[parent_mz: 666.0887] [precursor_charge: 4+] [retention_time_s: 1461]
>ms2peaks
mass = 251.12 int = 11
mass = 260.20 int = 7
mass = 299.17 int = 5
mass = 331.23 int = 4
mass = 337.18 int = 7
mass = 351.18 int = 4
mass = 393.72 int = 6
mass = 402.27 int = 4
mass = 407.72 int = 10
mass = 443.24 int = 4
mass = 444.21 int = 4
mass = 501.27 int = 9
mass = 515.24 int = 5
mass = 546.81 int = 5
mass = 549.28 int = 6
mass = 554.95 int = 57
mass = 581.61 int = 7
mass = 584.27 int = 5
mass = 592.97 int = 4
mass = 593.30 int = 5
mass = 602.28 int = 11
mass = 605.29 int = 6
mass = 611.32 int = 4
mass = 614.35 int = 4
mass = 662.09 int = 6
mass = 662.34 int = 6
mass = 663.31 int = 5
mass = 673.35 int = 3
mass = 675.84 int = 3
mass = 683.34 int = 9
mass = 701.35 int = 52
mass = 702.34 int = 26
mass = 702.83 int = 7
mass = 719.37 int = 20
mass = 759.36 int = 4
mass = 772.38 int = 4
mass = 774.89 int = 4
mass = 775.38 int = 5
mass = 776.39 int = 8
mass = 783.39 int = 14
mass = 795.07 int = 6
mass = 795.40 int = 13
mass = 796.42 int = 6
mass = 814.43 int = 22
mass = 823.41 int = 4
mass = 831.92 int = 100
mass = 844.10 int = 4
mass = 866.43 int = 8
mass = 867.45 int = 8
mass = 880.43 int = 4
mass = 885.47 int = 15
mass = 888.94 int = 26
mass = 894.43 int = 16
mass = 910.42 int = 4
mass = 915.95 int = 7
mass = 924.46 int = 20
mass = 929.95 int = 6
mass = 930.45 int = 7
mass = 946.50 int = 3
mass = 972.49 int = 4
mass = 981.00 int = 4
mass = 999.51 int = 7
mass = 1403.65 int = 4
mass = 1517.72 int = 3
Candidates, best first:
- AEKDASVLANPQSEEERELYAAIK [0.99]
Mods: none; Molecular formula: C114H185N31O42; Monoisotopic mass: 2660.3293 Da; Precursor error: -1.4 ppm; Protein: Adenosylhomocysteinase (ahcY, Q1CY84); Precursor neutral mass: 2660.326 Da
Annotated peaks: 260.20 = y2, 331.23 = y3, 402.27 = y4, 546.81 = y9²⁺, 611.32 = y10²⁺, 675.84 = y11²⁺, 719.37 = y12²⁺, 783.39 = y13²⁺, 831.92 = y14²⁺, 554.95 = y14³⁺, 888.94 = y15²⁺, 592.97 = y15³⁺, 924.46 = y16²⁺, 981.00 = y17²⁺, 444.21 = b4, 515.24 = b5, 602.28 = b6, 701.35 = b7, 351.18 = b7²⁺, 814.43 = b8, 407.72 = b8²⁺, 885.47 = b9, 443.24 = b9²⁺, 999.51 = b10, 774.89 = y13-NH3²⁺, 823.41 = y14-NH3²⁺, 880.43 = y15-NH3²⁺, 915.95 = y16-NH3²⁺, 972.49 = y17-NH3²⁺, 584.27 = b6-H2O, 683.34 = b7-H2O, 796.42 = b8-H2O, 867.45 = b9-H2O, 299.17 = internal LAN, 593.30 = y15³⁺ iso1

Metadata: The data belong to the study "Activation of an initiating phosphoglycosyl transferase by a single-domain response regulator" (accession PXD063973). The specimen is from Myxococcus xanthus DK 1622. Experimental condition: strain: DK1622 background; material: cells. Proteolytic enzyme: trypsin. Run on Orbitrap Exploris 480, fragmented with HCD.